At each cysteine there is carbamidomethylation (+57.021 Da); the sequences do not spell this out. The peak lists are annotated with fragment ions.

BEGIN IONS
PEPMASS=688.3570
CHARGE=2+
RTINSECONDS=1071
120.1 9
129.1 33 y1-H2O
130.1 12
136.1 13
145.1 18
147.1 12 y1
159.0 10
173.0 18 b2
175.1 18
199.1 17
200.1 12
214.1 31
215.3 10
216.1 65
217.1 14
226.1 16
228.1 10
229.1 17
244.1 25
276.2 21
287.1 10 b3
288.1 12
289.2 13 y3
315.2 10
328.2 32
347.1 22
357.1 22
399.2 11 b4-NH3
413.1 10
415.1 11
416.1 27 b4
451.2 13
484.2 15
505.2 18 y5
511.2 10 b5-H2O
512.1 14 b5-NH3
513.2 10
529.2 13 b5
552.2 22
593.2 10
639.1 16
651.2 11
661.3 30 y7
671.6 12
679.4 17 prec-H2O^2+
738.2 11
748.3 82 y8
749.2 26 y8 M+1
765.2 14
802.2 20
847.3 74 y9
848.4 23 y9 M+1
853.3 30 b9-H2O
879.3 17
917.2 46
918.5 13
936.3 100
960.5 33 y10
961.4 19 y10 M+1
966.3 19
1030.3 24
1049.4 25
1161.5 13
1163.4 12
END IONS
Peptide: TANELVSGVSEAAK (99%)
Modified residues: none
Share of listed intensity explained: 37%
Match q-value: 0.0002
Measured neutral mass: 1374.699 Da
Order not shown by the fragments: T1-A2, G8-V9, S10-E11

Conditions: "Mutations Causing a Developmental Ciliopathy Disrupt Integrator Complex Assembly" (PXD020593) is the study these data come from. The study's record names Drosophila melanogaster and Homo sapiens. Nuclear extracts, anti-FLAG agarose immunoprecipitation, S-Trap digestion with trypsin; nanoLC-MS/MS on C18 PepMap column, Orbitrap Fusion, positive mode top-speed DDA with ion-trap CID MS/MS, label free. Conditions of this sample: strain: S2. The digestion used trypsin. MS/MS acquired on Orbitrap Fusion. Expect fragment mass errors of up to 0.5 m/z.